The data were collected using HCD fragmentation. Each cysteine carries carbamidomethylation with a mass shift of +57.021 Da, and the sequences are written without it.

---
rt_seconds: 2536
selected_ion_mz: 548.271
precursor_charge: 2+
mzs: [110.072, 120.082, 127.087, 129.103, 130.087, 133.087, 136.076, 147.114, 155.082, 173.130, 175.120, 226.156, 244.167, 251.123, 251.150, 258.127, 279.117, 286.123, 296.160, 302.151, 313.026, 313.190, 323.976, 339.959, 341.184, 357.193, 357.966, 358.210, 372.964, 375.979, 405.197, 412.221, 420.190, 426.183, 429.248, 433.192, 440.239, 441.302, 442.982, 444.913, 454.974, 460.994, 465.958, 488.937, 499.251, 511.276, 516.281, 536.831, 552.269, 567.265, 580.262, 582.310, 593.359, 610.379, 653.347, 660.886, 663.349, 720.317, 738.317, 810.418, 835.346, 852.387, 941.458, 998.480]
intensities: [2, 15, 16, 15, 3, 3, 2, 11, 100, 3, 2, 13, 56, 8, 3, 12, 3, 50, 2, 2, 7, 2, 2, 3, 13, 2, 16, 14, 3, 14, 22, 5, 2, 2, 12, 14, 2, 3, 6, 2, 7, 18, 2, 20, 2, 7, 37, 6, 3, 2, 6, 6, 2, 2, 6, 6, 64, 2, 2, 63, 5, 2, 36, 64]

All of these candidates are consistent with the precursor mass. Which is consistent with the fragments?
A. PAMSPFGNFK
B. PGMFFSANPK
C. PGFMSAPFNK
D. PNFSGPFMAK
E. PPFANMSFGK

The peptide is PGMFFSANPK (B). Matched b and y ions: 2 for A, 13 for B, 7 for C, 2 for D and 2 for E.

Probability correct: 99%
Peak identities: 120.082 is immonium F, 127.087 is a2, 129.103 is y1-H2O, 130.087 is y1-NH3, 147.114 is y1, 155.082 is b2, 226.156 is y2-H2O, 244.167 is y2, 251.123 is int(MF-CO), 258.127 is a3, 279.117 is int(MF), 286.123 is b3, 341.184 is y3-NH3, 358.210 is y3, 405.197 is a4, 412.221 is y4-NH3, 420.190 is int(FSAN), 429.248 is y4, 433.192 is b4, 499.251 is y5-NH3, 516.281 is y5, 552.269 is a5, 580.262 is b5, 663.349 is y6, 720.317 is b7-H2O, 810.418 is y7, 835.346 is b8-NH3, 941.458 is y8, 998.480 is y9